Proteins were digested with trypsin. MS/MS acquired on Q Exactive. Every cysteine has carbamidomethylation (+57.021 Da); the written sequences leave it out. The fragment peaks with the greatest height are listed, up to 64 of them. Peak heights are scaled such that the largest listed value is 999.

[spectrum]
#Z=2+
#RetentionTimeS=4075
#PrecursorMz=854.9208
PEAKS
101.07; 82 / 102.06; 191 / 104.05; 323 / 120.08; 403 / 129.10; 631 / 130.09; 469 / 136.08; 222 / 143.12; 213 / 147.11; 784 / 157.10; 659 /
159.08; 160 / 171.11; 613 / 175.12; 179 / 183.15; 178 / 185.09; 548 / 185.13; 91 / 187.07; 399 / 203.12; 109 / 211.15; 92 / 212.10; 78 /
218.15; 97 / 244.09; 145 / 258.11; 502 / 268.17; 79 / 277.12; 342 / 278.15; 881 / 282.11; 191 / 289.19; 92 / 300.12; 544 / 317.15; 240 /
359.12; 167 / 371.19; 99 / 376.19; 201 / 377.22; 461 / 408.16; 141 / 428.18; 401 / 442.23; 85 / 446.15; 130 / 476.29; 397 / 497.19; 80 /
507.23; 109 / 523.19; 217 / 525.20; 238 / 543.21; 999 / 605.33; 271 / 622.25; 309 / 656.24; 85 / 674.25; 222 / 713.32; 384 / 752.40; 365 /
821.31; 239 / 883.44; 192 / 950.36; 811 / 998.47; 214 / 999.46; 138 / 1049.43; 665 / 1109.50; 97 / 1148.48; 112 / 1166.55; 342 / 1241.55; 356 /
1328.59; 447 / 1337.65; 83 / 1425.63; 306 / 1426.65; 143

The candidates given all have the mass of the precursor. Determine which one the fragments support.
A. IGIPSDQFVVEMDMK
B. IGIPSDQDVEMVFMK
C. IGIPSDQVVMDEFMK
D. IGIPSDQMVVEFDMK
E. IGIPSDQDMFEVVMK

Choice E, IGIPSDQDMFEVVMK.

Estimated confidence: confident
Ion assignments: 147.11 y(1); 278.15 y(2); 377.22 y(3); 476.29 y(4); 605.33 y(5); 752.40 y(6); 883.44 y(7); 442.23 y(7)++; 998.47 y(8); 1241.55 y(10); 1328.59 y(11); 1425.63 y(12); 713.32 y(12)++; 171.11 b(2); 129.10 y(1)-H2O; 130.09 y(1)-NH3; 1109.50 y(9)-NH3; 143.12 a(2); 268.17 int. GIP; 282.11 int. PSD-H2O; 300.12 int. PSD; 359.12 int. DQD; 376.19 int. FEV; 408.16 int. MFE; 428.18 int. PSDQ; 446.15 int. SDQD; 507.23 int. MFEV; 523.19 int. DMFE; 543.21 int. PSDQD; 674.25 int. PSDQDM; 101.07 immonium Q; 102.06 immonium E; 104.05 immonium M; 120.08 immonium F